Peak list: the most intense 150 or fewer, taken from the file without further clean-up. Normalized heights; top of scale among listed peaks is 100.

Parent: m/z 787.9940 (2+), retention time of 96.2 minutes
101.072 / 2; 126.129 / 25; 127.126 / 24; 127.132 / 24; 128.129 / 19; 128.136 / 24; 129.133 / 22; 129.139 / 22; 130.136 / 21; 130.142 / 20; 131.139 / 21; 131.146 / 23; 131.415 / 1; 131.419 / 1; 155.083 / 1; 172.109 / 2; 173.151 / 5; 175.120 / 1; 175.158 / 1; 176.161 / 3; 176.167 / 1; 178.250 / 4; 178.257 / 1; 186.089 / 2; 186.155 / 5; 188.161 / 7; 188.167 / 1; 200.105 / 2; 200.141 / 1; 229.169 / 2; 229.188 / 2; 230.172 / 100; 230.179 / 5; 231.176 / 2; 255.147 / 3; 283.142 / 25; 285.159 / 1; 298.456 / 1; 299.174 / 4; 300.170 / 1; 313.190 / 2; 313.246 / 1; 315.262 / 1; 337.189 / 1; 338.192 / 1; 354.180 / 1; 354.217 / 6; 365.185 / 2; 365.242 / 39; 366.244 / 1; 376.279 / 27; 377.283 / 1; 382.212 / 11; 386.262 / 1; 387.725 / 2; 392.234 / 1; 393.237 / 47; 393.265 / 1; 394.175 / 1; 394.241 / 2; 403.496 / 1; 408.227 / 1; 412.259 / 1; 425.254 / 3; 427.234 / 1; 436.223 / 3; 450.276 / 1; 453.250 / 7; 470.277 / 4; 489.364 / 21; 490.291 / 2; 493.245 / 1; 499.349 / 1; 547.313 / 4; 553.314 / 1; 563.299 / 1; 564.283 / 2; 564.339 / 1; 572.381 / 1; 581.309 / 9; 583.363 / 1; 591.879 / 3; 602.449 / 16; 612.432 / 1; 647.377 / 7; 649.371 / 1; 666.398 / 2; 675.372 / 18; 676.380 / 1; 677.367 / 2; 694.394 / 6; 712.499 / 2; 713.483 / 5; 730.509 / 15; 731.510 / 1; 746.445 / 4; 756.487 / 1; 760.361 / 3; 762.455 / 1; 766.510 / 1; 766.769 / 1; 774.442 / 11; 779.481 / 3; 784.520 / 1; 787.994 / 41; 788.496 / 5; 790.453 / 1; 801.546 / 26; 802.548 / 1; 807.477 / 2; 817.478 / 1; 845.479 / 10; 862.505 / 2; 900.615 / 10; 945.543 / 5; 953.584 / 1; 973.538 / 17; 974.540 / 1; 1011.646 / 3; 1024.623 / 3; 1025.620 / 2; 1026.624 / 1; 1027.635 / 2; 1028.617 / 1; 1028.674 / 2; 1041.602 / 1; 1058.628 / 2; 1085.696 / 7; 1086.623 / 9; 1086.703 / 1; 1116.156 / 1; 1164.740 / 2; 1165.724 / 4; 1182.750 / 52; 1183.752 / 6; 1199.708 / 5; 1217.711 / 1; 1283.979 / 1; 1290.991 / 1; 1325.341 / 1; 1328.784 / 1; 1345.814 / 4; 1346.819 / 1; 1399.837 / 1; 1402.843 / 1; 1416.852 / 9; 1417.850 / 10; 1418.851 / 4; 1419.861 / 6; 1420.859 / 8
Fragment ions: 230.172: cleaved tag, 1182.750: y9, 393.237: b1, 787.994: parent^2, 365.242: a1, 376.279: y1, 801.546: y5, 283.142: int(PGQ), 126.129: reporter, 127.132: reporter, 127.126: reporter, 128.136: reporter, 131.146: reporter, 129.133: reporter, 129.139: reporter, 130.136: reporter, 489.364: y2, 131.139: reporter, 130.142: reporter, 128.129: reporter, 675.372: b4, 973.538: b7, 602.449: y3, 730.509: y4, 382.212: int(PGQV), 774.442: b5, 845.479: b6, 900.615: y6, 581.309: int(PGQVAQ), 1086.623: b8, 1085.696: y8, 647.377: a4, 453.250: int(PGQVA), 1183.752: y9+i, 945.543: a7, 1199.708: b9, 713.483: y4-17, 788.496: parent^2+i, 547.313: b3, 1165.724: y9-17, 746.445: a5, 299.174: int(QVA), 779.481: parent-17^2, 1011.646: y7-17, 591.879: y9^2, 1028.674: y7, 490.291: b2, 101.072: Q immonium, 231.176: cleaved tag+i, 200.105: int(AQ), 172.109: int(AQ-28), 712.499: y4-18, 313.190: int(AQL), 186.089: int(GQ), 1058.628: a8, 394.241: b1+i, 583.363: y9-17^2, 412.259: int(VAQL), 802.548: y5+i, 974.540: b7+i, 676.380: b4+i, 817.478: a6, 731.510: y4+i, 784.520: y5-17, 366.244: a1+i, 1086.703: y8+i, 377.283: y1+i, 285.159: int(GQV), 427.234: int(QVAQ), 155.083: int(PG)
Hits:
1. (+229.16)-YPGQVAQLLK(+229.16) (firm)
Molecular formula: C68[13C]8H125N15[15N]2O18
Bond coverage: 9 of 9
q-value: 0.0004

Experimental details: Sample from Desulfitobacterium hafniense DCB-2. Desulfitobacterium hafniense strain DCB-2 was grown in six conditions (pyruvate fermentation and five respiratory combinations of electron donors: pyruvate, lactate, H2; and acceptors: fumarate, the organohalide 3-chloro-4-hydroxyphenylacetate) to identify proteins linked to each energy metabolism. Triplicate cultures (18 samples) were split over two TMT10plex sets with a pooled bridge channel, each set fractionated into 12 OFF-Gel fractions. Cell pellets sonicated, SDS-solubilised, FASP digestion with Lys-C/trypsin, TMT10plex labelling, pooled, OFF-Gel fractionation into 12 fractions; nano RP C18 LC on Orbitrap Fusion Lumos, top-speed DDA with HCD. Sample conditions: strain: DCB-2; material: cells; extract: OFF-Gel peptide fraction; fraction: 12. The proteins were cleaved with trypsin. These are HCD spectra acquired on Orbitrap Fusion Lumos.